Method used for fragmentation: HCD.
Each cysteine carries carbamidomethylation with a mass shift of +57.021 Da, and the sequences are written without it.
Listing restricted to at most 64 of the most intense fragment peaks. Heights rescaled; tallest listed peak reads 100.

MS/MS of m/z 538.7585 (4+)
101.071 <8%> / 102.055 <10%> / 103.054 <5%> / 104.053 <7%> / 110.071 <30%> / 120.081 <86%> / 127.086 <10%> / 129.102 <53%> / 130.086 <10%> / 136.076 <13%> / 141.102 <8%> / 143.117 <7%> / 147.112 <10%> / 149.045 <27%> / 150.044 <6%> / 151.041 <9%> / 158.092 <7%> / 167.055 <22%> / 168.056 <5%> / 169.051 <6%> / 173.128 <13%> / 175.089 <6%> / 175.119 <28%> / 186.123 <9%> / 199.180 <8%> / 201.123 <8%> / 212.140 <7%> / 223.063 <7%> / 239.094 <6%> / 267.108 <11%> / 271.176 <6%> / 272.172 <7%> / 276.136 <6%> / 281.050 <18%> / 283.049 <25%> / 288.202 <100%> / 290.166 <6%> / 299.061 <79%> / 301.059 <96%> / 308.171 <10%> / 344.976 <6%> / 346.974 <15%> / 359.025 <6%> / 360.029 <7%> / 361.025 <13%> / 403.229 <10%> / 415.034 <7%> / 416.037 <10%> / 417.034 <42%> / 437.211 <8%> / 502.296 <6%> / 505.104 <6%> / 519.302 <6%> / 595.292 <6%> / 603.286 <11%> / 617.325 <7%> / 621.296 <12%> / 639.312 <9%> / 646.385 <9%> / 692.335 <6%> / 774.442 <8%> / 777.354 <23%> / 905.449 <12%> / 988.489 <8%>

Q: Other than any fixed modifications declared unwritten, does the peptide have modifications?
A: Yes. Modification list: oxidation on M11.

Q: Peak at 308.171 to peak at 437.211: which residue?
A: That is a gap of 129.040, so it matches glutamate (E) (residue mass 129.043).

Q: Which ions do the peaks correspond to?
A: 102.055 -> E immonium; 104.053 -> M immonium; 110.071 -> H immonium; 120.081 -> F immonium; 143.117 -> a2; 158.092 -> y1-NH3; 175.119 -> y1; 271.176 -> y2-NH3; 288.202 -> y2; 308.171 -> b3; 403.229 -> y3; 437.211 -> b4; 502.296 -> y4; 617.325 -> y5; 621.296 -> b6-H2O; 639.312 -> b6; 777.354 -> y6; 905.449 -> y7; 988.489 -> y8-CH4SO

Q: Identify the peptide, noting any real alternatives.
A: GIHETTFNSIM(+15.99)KCDVDIR [high]